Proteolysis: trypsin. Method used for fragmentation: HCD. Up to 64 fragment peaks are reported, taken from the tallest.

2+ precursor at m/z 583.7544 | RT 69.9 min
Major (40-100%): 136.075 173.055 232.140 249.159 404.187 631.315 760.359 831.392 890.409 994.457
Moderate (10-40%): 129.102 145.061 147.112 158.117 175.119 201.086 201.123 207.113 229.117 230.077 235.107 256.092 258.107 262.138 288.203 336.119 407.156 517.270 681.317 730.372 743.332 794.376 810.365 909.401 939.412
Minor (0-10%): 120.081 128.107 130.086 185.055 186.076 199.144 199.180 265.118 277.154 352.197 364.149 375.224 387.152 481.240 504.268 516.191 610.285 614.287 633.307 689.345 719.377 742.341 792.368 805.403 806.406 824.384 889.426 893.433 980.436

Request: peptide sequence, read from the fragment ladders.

The precursor at m/z 583.7544, charge 2+, has a neutral mass of 1165.494 Da.

y series | from C-terminus | start H2O + H+ (19.018):
y1 175.119: +156.101 = R
y2 232.140: +57.021 = G
y4 404.187: +172.047 = a gap (could be D + G, in either order)
y5 517.270: +113.083 = L/I
y6 631.315: +114.045 = N
y7 760.359: +129.044 = E
y8 831.392: +71.033 = A
y9 994.457: +163.065 = Y
MH+ exceeds the last y ion by 172.04, corresponding to a gap (could be D + G, in either order)

b ladder, read from the N-terminal end, beginning with a proton (1.007):
b(n) 173.055: +172.048 = a gap (could be D + G, in either order)
b(n) 336.119: +163.064 = Y
b(n) 407.156: +71.037 = A

Partial sequence: <gap 172.048>YAENL<gap 172.047>GR. L = Leu or Ile.

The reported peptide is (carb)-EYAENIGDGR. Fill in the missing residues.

Gap 172.048 -> (carb)-E (172.048)
Gap 172.047 -> GD (172.048)
Its calculated mass is 1165.500 Da, and the precursor gives 1165.494.

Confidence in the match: near certain, 99%
Marked peaks: 136.08 imm Y, 145.06 a1, 173.06 b1, 175.12 y1, 201.09 int AE, 207.11 int YA-28, 230.08 int GDG, 232.14 y2, 235.11 int YA, 336.12 b2, 364.15 int YAE, 404.19 y4, 407.16 b3, 517.27 y5, 614.29 y6-17, 631.32 y6, 742.34 y7-18, 743.33 y7-17, 760.36 y7, 831.39 y8, 994.46 y9